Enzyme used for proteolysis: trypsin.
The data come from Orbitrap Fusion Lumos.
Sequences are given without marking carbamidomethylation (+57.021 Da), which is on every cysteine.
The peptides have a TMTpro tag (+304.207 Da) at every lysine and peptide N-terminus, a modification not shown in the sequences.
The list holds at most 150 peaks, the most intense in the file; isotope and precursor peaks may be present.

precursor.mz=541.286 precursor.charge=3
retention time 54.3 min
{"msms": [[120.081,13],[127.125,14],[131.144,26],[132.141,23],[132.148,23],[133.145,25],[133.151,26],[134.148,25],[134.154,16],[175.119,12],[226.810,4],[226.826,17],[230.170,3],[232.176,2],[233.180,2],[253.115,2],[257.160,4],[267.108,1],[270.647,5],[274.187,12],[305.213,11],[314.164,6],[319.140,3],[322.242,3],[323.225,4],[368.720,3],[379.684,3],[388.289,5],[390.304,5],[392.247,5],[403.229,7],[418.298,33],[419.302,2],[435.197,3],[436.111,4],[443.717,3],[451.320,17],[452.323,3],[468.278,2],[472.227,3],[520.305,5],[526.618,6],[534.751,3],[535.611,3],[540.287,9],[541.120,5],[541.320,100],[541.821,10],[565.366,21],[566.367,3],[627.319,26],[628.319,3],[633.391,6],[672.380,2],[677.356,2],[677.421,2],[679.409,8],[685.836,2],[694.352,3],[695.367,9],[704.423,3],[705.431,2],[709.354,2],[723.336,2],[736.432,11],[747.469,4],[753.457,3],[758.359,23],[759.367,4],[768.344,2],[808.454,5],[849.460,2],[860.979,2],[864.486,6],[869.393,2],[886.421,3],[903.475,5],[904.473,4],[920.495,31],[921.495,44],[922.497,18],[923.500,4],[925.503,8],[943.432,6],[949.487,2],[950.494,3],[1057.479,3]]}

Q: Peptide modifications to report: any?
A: No, there is none to report.

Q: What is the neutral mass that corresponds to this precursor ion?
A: From (m/z − 1.00728) × 3 we get 1620.836 Da.

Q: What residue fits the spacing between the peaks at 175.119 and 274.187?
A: The gap comes to 99.068. The residue that fits is valine (V), residue mass 99.068.

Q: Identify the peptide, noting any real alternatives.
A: LFNGQMSHEVR - almost certain, 99%

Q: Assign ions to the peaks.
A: immonium F (120.081), tag reporter (127.125), tag reporter (131.144), tag reporter (132.141), tag reporter (132.148), tag reporter (133.145), tag reporter (133.151), tag reporter (134.148), tag reporter (134.154), y1 (175.119), y2-17 (257.160), int HE (267.108), y4^2+ (270.647), y2 (274.187), cleaved tag (305.213), y5^2+ (314.164), int FNG (319.140), y6^2+ (379.684), a1 (390.304), y3 (403.229), b1 (418.298), b1 iso1 (419.302), y7-17^2+ (435.197), y7^2+ (443.717), y8^2+ (472.227), prec-17^3+ (535.611), b2 (565.366), b2 iso1 (566.367), y5 (627.319), y5 iso1 (628.319), b3 (679.409), b4 (736.432), y6 (758.359), y6 iso1 (759.367), b5 (864.486), y7-17 (869.393), y7 (886.421), y8 (943.432), y9 (1057.479)

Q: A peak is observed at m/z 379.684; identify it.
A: Peak m/z 379.684 -> y6^2+: the last 6 residues (MSHEVR), charge 2+.